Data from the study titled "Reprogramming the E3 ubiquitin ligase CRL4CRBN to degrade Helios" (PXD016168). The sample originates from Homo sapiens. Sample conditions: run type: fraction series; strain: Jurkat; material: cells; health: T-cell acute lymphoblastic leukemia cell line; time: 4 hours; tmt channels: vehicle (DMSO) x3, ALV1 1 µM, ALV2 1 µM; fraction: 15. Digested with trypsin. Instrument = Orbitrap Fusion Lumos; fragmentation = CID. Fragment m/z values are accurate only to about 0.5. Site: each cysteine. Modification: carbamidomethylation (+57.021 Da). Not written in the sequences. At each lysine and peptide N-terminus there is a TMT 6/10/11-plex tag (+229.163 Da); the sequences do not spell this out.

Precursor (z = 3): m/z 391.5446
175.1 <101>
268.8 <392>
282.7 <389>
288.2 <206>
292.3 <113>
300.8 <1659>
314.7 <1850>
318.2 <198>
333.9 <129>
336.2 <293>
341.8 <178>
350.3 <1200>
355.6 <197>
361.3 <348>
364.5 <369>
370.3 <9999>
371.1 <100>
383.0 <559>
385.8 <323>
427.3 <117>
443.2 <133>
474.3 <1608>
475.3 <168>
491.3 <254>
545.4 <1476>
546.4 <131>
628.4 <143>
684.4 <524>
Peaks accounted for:
y2 288.2
y3 474.3
y4 545.4
b2 491.3
b3^2 314.7
b4^2 350.3
prec-H2O^3 385.8
y3 M+1 475.3
y4 M+1 546.4
Possible sequences: {"NM[Oxidation]HAWLR": "very strong"}
Modifications: oxidation on M2
Calculated mass: 1171.6123 Da
Precursor mass error: -0.3 ppm
Matched intensity: 31%
Cleavages seen: 4 of 6
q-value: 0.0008
Source protein: Cyclin-G-associated kinase (GAK, O14976)
Neutral mass: 1171.612 Da